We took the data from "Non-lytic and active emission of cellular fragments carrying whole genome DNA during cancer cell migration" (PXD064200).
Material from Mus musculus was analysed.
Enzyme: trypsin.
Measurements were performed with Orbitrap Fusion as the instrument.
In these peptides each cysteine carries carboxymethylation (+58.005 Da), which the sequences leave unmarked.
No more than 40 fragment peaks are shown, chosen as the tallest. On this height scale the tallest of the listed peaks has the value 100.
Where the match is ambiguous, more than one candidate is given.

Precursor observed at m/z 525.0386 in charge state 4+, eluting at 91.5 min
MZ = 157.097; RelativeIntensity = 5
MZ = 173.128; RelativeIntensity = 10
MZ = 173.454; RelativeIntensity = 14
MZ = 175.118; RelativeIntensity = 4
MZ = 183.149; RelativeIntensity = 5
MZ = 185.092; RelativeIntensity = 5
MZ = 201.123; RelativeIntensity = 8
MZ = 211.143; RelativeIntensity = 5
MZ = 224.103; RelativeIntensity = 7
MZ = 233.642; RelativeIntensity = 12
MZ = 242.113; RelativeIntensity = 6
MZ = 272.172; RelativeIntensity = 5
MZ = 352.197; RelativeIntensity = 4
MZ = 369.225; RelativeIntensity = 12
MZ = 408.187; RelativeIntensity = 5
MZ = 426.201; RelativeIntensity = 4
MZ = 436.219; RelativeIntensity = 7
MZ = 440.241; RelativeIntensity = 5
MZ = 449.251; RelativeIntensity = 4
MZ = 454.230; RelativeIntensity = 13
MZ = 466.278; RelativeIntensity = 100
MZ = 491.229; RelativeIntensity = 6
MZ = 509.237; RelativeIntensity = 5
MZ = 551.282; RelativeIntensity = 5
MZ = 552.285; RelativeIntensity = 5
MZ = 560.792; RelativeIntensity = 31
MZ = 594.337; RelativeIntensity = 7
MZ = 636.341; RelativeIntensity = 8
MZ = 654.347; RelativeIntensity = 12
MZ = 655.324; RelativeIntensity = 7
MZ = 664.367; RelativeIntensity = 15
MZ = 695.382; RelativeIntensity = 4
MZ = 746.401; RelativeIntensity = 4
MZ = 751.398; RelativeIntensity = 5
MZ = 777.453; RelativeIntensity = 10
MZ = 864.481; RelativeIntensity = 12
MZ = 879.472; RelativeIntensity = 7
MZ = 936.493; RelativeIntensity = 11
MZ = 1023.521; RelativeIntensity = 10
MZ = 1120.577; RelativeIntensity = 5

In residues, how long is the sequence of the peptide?
Peptide length = 21 residues.

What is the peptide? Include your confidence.
LSPSPTAPILPSGPSTQPPPR (near certain, 99%)

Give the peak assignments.
| m/z | ion |
|---|---|
| 157.097 | SP-CO internal |
| 173.128 | a2+ |
| 175.118 | y1+ |
| 183.149 | PI-CO internal |
| 185.092 | SP internal |
| 201.123 | b2+ |
| 211.143 | PI internal |
| 224.103 | PSG-H2O internal |
| 233.642 | y4++ |
| 242.113 | PSG internal |
| 272.172 | y2+ |
| 352.197 | y3-NH3+ |
| 369.225 | y3+ |
| 426.201 | PSGPS internal |
| 440.241 | y8++ |
| 449.251 | y4-NH3+ |
| 454.230 | PSPTA internal |
| 466.278 | y4+ |
| 551.282 | PSPTAP internal |
| 560.792 | y11++ |
| 594.337 | y5+ |
| 636.341 | b7-H2O+ |
| 654.347 | b7+ |
| 695.382 | y6+ |
| 751.398 | b8+ |
| 864.481 | b9+ |
| 879.472 | y8+ |
| 936.493 | y9+ |
| 1023.521 | y10+ |
| 1120.577 | y11+ |

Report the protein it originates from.
Gag-Pol polyprotein (A0A240FAT1), residues 105 to 125 (shared; other genes: 10).

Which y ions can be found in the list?
y1, y2, y3, y4, y5, y6, y8, y9, y10 and y11.